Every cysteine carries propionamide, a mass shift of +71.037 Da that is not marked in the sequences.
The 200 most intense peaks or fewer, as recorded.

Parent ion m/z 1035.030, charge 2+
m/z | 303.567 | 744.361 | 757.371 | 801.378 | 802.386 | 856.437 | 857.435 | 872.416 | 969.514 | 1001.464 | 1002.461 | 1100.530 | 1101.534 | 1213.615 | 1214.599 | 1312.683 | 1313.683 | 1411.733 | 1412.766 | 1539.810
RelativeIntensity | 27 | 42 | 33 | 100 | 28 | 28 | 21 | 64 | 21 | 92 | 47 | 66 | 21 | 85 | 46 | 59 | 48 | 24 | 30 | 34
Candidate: ADTEIQVVLVEAGPETGGAGR (prob. 90%)
Theoretical neutral mass: 2068.0437 Da
Bond coverage: 8 of 20
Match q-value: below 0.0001
Protein's organism: Bos taurus
Observed mass: 2068.045 Da
Matched peaks:
- 744.361: y8
- 757.371: b7
- 801.378: y9
- 802.386: y9 isotope
- 856.437: b8
- 857.435: b8 isotope
- 872.416: y10
- 969.514: b9
- 1001.464: y11
- 1002.461: y11 isotope
- 1100.530: y12
- 1101.534: y12 isotope
- 1213.615: y13
- 1312.683: y14
- 1313.683: y14 isotope
- 1539.810: y16

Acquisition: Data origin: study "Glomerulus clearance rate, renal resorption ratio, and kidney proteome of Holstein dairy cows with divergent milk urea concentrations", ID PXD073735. This sample is of Bos taurus origin. Kidney cortex and medulla powder was lysed, separated by SDS-PAGE, and each lane cut into 10 slices for in-gel trypsin digestion. Peptides were run on EASY-nLC 1200 C18 nanoLC with a Q Exactive HF Orbitrap; slice data merged per animal. Conditions of this sample: strain: German Holstein; material: kidney cortex and medulla; medium: total mixed ration, 15% crude protein. The protease here was trypsin. Run on Q Exactive HF.